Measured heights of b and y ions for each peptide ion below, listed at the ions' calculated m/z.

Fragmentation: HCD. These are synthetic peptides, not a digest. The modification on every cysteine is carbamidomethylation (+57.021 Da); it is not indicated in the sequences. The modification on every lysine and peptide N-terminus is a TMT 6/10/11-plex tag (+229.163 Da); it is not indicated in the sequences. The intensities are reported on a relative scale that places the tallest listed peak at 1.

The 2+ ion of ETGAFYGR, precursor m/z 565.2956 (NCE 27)
175.1190[0.79] [y1];232.1404[0.13] [y2];359.2128[0.78] [b1];395.2037[0.09] [y3];
460.2605[0.19] [b2];517.2819[0.10] [b3];588.3190[0.62] [b4];613.3093[0.07] [y5];
670.3307[0.19] [y6];735.3875[1.00] [b5];771.3784[0.54] [y7];898.4508[0.34] [b6];
955.4723[0.32] [b7]

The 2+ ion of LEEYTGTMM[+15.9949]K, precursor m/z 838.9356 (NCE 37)
343.2543[0.66] [b1];376.2757[0.54] [y1];472.2969[0.77] [b2];523.3112[0.05] [y2];
601.3395[1.00] [b3];654.3516[0.04] [y3];755.3993[0.02] [y4];764.4028[0.53] [b4];
812.4208[0.05] [y5];865.4504[0.31] [b5];913.4684[0.06] [y6];922.4719[0.28] [b6];
1023.5196[0.40] [b7];1076.5317[0.03] [y7];1154.5601[0.21] [b8];1205.5743[0.02] [y8];
1301.5955[0.02] [b9];1334.6169[0.03] [y9]

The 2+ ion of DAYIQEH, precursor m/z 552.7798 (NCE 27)
156.0768[1.00] [y1];285.1194[0.24] [y2];345.1971[0.04] [b1];413.1779[0.08] [y3];
416.2343[0.08] [b2];579.2976[0.28] [b3];692.3817[0.37] [b4];820.4402[0.47] [b5];
949.4828[0.82] [b6]

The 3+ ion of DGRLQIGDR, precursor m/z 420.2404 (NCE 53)
175.1190[1.00] [y1];279.6635[0.09] [b3^2];290.1459[0.02] [y2];336.2055[0.01] [b4^2];
345.1971[0.52] [b1];347.1674[0.16] [y3];400.2348[0.02] [b5^2];402.2186[0.17] [b2];
457.7620[0.02] [y8^2];460.2514[0.11] [y4];588.3100[0.03] [y5];671.4038[0.01] [b4];
701.3940[0.02] [y6]